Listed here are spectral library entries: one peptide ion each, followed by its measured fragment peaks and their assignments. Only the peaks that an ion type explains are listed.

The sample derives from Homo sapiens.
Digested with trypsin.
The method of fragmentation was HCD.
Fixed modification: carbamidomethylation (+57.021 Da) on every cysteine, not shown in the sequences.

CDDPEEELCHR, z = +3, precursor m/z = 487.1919
102.055	71 = immonium E
110.072	22 = immonium H
133.043	66 = a1
175.119	48 = y1
199.107	20 = internal PE-CO
213.087	16 = internal DP
227.102	35 = internal PE
276.064	27 = b2
312.177	29 = y2
357.162	16 = y8^3+
391.092	43 = b3
472.208	65 = y3
477.711	16 = y7-H2O^2+
535.241	100 = y8^2+
585.292	53 = y4
592.758	20 = y9^2+
714.332	34 = y5
843.375	47 = y6
972.414	17 = y7
Posterior probability: 0.99